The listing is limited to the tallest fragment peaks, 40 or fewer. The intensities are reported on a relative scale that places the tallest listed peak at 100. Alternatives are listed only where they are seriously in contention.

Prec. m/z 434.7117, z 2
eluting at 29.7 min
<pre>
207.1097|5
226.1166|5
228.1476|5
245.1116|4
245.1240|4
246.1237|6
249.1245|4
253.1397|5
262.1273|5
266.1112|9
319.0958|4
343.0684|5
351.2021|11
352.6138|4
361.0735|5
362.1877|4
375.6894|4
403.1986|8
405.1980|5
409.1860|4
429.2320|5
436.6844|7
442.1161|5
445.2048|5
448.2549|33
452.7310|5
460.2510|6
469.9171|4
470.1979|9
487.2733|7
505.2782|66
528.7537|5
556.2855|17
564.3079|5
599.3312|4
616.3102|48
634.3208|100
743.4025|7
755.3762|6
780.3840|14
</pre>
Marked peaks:
ion	m/z
a2	207.11
y5^2+	253.14
y3	351.20
y4	448.25
y5	505.28
y6-H2O	616.31
y6	634.32
Candidate sequences: {"SFEGPFGK": "almost certain, 98%"}
Modified residues: none
Elemental formula: C41H57N9O12
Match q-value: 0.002
From protein: Cytochrome c1 (CCNA_00507, A0A0H3C704)
Organism: Caulobacter vibrioides
Observed mass: 867.409 Da
Cleavage: one end was not made by the enzyme

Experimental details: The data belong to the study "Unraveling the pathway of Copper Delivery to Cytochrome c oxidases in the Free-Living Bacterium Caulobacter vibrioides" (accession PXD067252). Sample: Caulobacter vibrioides NA1000. Sample details: strain: NA1000; material: whole cells. Enzyme: trypsin. The instrument was timsTOF Pro.